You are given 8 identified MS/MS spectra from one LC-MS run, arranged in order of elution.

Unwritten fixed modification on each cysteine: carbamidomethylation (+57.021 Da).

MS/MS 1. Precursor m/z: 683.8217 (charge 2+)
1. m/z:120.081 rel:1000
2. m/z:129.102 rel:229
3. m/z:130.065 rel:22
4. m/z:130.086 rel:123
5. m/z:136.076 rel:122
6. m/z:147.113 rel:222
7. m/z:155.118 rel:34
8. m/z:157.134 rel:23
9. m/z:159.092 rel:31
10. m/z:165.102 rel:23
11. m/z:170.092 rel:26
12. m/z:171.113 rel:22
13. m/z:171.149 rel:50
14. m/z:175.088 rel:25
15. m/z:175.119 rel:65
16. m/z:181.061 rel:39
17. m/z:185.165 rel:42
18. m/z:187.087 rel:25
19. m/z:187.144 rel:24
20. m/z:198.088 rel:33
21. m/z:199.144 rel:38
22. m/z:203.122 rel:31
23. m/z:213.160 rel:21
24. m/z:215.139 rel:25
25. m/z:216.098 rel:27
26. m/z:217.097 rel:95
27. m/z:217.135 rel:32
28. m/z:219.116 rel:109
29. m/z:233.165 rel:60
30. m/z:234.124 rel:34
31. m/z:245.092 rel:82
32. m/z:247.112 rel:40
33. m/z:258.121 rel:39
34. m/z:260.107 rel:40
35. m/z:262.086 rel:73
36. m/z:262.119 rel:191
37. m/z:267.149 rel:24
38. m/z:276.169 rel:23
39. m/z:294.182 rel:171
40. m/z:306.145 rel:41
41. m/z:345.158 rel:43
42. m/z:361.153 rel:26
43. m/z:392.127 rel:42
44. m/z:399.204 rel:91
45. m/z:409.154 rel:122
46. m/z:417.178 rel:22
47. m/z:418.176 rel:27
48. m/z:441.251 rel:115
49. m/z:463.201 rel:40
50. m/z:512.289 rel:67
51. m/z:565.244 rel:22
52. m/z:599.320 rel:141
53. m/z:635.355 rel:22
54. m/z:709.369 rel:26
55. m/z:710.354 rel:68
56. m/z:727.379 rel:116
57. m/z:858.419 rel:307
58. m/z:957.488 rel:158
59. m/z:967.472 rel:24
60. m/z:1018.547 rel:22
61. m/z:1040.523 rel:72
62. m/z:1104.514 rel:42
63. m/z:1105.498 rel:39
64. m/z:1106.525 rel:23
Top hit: FNM(ox)VMQSAFFK picked at isotope +1
Est. probability: 0.99
Annotation:
120.08 imm F
858.42 y7
129.10 y1-18
147.11 y1
262.12 b2
294.18 y2
957.49 y8
599.32 y5
130.09 y1-17
409.15 b3
727.38 y6
441.25 y3
219.12 int. M(ox)V-28
245.09 b2-17
262.09 int. NM(ox)
1040.52 y9-64
710.35 y6-17
512.29 y4
345.16 b3-64
392.13 b3-17
1104.51 y9
306.15 int. SAF
260.11 int. MQ
247.11 int. M(ox)V
234.12 a2
198.09 int. QS-18
418.18 int. MQSA
216.10 int. QS
361.15 int. NM(ox)V
709.37 y6-18
276.17 y2-18

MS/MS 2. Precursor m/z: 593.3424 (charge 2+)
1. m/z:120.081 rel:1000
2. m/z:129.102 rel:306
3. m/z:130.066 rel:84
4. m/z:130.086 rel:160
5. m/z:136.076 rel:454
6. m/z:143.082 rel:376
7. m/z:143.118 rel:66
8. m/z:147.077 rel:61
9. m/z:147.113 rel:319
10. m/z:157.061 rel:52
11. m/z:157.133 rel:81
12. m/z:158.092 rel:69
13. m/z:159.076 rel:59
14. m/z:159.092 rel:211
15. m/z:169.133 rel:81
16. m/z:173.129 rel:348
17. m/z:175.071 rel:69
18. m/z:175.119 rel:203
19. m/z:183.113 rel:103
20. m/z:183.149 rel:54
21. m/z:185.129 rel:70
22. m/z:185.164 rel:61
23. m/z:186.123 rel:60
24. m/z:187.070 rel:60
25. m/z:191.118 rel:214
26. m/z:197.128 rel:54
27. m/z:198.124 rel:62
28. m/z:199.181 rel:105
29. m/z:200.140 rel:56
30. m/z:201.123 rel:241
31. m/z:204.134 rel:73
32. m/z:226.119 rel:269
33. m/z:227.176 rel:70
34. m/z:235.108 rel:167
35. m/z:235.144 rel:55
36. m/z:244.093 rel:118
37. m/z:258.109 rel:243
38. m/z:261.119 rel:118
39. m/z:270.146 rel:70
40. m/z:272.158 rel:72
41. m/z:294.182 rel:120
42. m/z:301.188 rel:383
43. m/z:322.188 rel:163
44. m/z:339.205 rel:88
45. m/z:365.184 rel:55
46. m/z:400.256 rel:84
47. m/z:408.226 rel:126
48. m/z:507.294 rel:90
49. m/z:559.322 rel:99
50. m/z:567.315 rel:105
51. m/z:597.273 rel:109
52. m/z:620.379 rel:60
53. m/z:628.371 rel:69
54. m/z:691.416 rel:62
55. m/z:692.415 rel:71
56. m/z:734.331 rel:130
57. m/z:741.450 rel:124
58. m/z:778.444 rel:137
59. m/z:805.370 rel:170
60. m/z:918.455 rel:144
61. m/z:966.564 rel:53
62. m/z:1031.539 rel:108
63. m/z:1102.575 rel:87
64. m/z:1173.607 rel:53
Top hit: AFPQLLDVPGK picked at isotope +1
Est. probability: 0.90
Annotation:
120.08 imm F
301.19 y3
147.11 y1
129.10 y1-18
191.12 a2
130.09 y1-17
741.45 y7
567.32 int. PQLLD
339.21 int. PQL
400.26 y4
204.13 y2
628.37 y6
186.12 y2-18
966.56 y9

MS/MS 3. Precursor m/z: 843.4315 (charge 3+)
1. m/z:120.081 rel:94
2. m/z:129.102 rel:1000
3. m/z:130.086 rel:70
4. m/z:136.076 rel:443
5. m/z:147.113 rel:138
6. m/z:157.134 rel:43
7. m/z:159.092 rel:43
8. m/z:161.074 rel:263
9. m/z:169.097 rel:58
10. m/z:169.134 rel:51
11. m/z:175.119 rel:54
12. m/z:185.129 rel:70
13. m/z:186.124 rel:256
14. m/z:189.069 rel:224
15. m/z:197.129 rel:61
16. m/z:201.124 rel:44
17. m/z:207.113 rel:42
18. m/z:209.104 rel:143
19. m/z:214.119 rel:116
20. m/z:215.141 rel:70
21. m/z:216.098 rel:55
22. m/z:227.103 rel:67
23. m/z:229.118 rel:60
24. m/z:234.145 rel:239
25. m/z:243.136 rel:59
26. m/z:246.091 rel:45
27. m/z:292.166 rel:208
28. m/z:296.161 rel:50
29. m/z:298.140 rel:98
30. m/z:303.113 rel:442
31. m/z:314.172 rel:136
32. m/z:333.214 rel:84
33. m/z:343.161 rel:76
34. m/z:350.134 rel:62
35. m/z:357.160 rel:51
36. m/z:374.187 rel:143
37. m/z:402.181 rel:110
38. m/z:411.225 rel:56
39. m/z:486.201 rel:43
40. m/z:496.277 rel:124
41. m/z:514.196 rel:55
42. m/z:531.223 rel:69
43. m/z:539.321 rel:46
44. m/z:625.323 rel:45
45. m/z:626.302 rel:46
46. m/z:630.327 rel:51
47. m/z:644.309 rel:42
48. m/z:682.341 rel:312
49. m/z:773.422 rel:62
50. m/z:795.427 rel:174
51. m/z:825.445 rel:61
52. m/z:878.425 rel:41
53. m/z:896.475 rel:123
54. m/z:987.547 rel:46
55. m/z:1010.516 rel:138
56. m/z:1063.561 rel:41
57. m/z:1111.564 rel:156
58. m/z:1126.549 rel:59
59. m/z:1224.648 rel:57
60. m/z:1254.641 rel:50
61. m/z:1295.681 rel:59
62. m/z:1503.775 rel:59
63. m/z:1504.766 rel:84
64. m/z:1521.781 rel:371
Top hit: GMNVEIAYKPEALTNTLGEYVSK picked at isotope +1
Est. probability: 0.99
Annotation:
129.10 y1-18
136.08 imm Y
303.11 b3
1521.78 y14
682.34 y6
161.07 a2
186.12 int. NV-28
234.15 y2
189.07 b2
292.17 int. YK
795.43 y7
1111.56 y10
374.19 a4
147.11 y1
1010.52 y9
314.17 int. EIA
496.28 y4
896.48 y8
214.12 int. NV
402.18 b4
298.14 int. PEA
333.21 y3
1504.77 y14-17
343.16 int. NVE
185.13 int. IA
130.09 y1-17
215.14 int. LT
531.22 b5
227.10 int. PE
350.13 int. GEY
197.13 int. LT-18
825.45 y15^2+
229.12 int. VE
243.14 int. EI
1295.68 y12
1503.78 y14-18
1224.65 y11
411.23 int. PEAL
514.20 b5-17
216.10 int. TN
296.16 int. EIA-18
626.30 b6-18
246.09 int. MN
625.32 y5
201.12 int. VE-28
157.13 int. IA-28
644.31 b6
1063.56 y19^2+

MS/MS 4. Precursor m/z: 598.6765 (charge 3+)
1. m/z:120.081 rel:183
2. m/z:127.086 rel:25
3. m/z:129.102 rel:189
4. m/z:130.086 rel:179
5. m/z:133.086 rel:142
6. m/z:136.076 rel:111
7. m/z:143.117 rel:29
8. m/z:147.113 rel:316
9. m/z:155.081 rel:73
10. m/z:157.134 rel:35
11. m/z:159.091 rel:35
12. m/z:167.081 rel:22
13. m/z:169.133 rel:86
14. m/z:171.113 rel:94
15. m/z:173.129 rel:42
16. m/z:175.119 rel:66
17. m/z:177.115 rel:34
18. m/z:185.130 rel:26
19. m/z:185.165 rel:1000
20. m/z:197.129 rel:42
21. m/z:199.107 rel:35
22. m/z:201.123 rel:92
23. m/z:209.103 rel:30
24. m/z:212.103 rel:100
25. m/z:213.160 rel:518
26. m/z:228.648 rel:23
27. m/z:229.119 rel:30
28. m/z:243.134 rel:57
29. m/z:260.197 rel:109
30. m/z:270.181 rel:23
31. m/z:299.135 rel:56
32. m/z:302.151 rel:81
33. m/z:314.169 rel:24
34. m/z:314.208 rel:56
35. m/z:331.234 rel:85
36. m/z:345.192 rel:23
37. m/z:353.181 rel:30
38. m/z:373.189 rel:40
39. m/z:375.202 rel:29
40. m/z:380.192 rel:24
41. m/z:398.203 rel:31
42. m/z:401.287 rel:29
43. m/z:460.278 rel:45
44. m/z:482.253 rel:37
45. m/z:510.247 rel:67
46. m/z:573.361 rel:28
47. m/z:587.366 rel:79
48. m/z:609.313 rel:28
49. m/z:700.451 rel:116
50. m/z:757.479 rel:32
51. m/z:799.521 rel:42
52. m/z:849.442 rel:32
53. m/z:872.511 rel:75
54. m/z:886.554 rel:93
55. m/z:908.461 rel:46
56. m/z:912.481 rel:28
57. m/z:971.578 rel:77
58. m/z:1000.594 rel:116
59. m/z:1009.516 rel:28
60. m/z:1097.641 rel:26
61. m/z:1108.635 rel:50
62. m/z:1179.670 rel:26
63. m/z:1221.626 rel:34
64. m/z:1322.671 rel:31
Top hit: IVTPGFAHVDALLEAIK
Est. probability: 0.99
Annotation:
185.17 a2
213.16 b2
147.11 y1
129.10 y1-18
120.08 imm F
130.09 y1-17
260.20 y2
171.11 int. TP-28
201.12 int. VT
331.23 y3
302.15 int. PGF
971.58 y9
872.51 y8
155.08 int. PG
510.25 int. PGFAH
243.13 int. LE
314.21 b3
1108.64 y10
460.28 y4
173.13 int. VT-28
373.19 int. PGFA
199.11 int. TP
157.13 int. AL-28
757.48 y7
209.10 int. AH
609.31 int. PGFAHV
573.36 y5
185.13 int. AL
1179.67 y11
127.09 int. PG-28
314.17 int. LEA

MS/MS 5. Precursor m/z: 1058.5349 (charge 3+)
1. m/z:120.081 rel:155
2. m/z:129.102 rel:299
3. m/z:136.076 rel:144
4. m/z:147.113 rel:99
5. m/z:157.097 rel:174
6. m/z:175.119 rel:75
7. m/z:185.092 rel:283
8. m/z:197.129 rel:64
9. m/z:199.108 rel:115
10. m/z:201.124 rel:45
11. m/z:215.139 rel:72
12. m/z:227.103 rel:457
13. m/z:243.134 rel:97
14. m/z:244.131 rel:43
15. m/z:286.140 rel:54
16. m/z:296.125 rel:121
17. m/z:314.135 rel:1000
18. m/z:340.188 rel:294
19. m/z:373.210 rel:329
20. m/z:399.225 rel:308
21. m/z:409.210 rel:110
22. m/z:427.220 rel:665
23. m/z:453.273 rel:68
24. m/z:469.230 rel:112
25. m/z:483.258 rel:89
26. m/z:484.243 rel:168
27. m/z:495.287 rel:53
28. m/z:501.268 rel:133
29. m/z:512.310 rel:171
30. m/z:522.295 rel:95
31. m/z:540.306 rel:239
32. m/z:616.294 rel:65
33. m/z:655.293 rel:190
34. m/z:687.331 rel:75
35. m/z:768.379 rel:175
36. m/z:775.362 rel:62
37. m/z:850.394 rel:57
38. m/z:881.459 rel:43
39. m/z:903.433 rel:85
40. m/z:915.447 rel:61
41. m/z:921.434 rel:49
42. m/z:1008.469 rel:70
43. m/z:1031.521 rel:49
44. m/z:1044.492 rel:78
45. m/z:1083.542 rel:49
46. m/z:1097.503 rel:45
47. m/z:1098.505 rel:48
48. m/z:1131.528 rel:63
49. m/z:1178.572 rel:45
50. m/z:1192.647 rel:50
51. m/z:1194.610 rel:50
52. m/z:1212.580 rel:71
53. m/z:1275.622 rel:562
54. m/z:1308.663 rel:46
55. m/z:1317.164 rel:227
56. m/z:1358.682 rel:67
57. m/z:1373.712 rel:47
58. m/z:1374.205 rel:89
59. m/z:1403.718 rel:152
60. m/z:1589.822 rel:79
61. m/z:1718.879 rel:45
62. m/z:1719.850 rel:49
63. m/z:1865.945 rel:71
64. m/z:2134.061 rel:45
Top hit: SPEILPELEGEIFESVKPGLSAYADQPEK picked at isotope +1
Est. probability: 0.99
Annotation:
314.14 b3
427.22 b4
1275.62 y12
227.10 int. PE
373.21 y3
399.23 a4
129.10 y1-18
340.19 int. PEI
185.09 b2
540.31 b5
1317.16 y24^2+
655.29 int. PELEGE
157.10 a2
512.31 a5
484.24 y4-17
120.08 imm F
1403.72 y13
136.08 imm Y
501.27 y4
296.13 b3-18
199.11 int. PE-28
469.23 int. PELE
409.21 b4-18
147.11 y1
243.13 int. EI
522.30 b5-18
483.26 y4-18
1374.21 y25^2+ iso1
903.43 y8-18
1589.82 y15
687.33 y6
215.14 int. EI-28
1865.95 y17
1008.47 y9
453.27 int. PEIL
616.29 y5
850.39 y7
286.14 a3
921.43 y8
1373.71 y25^2+
201.12 int. LS
1718.88 y16
1178.57 y11

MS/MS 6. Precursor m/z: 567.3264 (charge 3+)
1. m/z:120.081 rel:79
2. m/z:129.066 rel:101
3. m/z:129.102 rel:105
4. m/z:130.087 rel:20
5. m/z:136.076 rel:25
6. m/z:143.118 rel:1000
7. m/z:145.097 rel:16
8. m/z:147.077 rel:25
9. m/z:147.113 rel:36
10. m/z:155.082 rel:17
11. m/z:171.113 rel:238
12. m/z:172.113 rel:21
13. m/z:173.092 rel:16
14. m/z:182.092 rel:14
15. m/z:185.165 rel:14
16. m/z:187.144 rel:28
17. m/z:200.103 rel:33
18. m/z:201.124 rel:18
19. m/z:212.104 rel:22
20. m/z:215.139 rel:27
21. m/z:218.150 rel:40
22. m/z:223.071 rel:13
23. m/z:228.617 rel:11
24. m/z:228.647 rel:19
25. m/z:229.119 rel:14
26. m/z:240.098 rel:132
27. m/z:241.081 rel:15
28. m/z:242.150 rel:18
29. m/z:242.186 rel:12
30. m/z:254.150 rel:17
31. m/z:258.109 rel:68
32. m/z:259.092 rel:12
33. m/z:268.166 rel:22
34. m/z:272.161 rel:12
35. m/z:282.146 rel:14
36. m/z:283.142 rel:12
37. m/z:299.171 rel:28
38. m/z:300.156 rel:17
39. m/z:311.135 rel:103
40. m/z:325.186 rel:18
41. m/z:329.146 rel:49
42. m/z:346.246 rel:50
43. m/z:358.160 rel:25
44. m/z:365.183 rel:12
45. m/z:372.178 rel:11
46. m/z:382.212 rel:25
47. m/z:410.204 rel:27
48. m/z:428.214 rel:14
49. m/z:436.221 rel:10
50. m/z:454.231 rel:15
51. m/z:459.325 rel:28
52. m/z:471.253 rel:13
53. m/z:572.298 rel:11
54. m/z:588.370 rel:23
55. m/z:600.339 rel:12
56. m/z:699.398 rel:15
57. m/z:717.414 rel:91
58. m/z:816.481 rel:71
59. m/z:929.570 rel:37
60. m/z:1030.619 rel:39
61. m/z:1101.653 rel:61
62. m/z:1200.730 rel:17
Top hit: GIEQAVATLVEEIKAK picked at isotope +1
Est. probability: 0.99
Annotation:
143.12 a2
171.11 b2
240.10 int. EQ-18
129.10 y1-18
311.14 int. EQA-18
717.41 y6
816.48 y7
258.11 int. EQ
1101.65 y10
346.25 y3
329.15 int. EQA
218.15 y2
1030.62 y9
929.57 y8
147.11 y1
200.10 int. QA
187.14 int. TL-28
459.33 y4
299.17 int. QAV
215.14 int. TL
410.20 b4-18
358.16 int. VEE
588.37 y5
130.09 y1-17
242.15 int. AVA
201.12 y2-17
155.08 int. AT-18
300.16 b3
1200.73 y11
173.09 int. AT
145.10 int. AT-28
699.40 y6-18
241.08 int. EE-18
229.12 int. VE
428.21 b4
282.15 b3-18
242.19 int. IK
259.09 int. EE
272.16 a3
372.18 int. EEI

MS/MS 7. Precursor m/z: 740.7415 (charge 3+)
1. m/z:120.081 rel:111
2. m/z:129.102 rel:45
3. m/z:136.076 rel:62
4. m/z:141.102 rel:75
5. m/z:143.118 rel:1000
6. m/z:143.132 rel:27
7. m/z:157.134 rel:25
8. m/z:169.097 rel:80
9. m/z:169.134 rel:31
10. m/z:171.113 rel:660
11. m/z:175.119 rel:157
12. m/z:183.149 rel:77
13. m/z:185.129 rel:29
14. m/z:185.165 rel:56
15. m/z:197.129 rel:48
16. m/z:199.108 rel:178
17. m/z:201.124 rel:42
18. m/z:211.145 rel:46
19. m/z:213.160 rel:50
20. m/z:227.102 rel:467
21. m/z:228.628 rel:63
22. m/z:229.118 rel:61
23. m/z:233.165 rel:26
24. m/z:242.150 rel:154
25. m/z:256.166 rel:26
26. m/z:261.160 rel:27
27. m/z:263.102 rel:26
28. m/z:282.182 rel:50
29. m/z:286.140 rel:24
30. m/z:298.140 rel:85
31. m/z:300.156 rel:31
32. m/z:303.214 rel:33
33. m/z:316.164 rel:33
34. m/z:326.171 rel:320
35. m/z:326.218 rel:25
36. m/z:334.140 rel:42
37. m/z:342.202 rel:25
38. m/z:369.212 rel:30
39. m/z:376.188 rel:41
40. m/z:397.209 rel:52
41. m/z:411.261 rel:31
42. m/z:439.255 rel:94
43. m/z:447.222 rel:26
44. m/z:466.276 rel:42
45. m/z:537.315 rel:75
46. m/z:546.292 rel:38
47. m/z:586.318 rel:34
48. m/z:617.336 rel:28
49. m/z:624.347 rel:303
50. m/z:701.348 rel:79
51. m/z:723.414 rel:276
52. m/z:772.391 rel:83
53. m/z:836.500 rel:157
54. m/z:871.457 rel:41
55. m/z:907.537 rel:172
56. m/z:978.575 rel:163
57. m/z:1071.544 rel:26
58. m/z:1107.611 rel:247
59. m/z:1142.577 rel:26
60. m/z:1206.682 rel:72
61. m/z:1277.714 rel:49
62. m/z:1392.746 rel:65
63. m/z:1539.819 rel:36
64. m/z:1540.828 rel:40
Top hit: GIAPEVLFDAVEAALVSAYKR picked at isotope +1
Est. probability: 0.99
Annotation:
143.12 a2
171.11 b2
227.10 int. PE
326.17 int. PEV
624.35 y5
723.41 y6
1107.61 y10
199.11 int. PE-28
907.54 y8
978.58 y9
175.12 y1
836.50 y7
242.15 b3
120.08 imm F
439.26 int. PEVL
298.14 int. APE
169.10 int. AP
701.35 int. PEVLFD
537.32 y4
141.10 int. AP-28
1206.68 y11
1392.75 y13
136.08 imm Y
229.12 int. EV
185.17 int. VL-28
397.21 int. APEV
282.18 int. IAP
213.16 int. VL
1277.71 y12
201.12 int. EV-28
466.28 y3
334.14 int. FDA
376.19 int. LFD
1540.83 y14 iso1
1539.82 y14
303.21 y2
300.16 int. AVE
185.13 int. IA
261.16 int. LF
256.17 int. AAL
447.22 int. LFDA
263.10 int. FD
233.17 int. LF-28
342.20 int. EVL
157.13 int. IA-28
286.14 int. DAV

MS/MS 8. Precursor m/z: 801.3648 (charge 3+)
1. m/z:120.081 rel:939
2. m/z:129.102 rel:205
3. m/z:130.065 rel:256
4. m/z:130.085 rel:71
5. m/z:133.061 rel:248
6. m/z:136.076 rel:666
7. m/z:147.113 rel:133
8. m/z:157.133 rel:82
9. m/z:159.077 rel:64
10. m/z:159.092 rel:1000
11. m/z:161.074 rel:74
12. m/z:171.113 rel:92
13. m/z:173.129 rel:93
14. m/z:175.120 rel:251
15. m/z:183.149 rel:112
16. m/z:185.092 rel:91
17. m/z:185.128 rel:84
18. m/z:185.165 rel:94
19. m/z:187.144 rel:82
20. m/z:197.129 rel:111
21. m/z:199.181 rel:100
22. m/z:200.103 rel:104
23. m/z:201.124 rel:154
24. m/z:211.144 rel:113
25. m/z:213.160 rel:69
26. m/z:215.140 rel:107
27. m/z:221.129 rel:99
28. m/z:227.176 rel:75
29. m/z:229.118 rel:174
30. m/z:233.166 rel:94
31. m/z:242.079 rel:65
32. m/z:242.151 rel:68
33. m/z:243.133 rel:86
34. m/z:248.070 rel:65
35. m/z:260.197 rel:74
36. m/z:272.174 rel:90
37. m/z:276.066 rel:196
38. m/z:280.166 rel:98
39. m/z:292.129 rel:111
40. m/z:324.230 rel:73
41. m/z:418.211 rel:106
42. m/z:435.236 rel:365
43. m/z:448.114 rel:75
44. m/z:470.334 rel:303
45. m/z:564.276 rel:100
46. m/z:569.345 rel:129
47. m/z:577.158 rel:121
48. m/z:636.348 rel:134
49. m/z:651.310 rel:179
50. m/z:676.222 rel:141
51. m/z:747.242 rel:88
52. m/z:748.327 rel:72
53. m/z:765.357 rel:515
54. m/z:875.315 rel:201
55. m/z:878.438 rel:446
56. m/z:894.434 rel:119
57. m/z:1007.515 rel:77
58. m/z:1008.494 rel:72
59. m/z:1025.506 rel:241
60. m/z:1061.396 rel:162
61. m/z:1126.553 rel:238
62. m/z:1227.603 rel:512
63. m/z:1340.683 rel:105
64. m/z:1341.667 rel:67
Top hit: DCGDEVAQWITTFLNSEPYR picked at isotope +1
Est. probability: 0.99
Annotation:
159.09 imm W
120.08 imm F
136.08 imm Y
765.36 y6
1227.60 y10
878.44 y7
435.24 y3
175.12 y1
1025.51 y8
1126.55 y9
875.32 b8
276.07 b2
651.31 y5
229.12 int. EV
1061.40 b9
201.12 int. EV-28
676.22 b6
577.16 b5
197.13 int. IT-18
215.14 int. IT
418.21 y3-17
1340.68 y11
200.10 int. AQ
564.28 y4
171.11 int. VA
187.14 int. IT-28
448.11 b4
748.33 y6-17
248.07 a2

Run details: Digestion of the proteins employed trypsin. The instrument was Q Exactive HF, and the fragmentation method was HCD.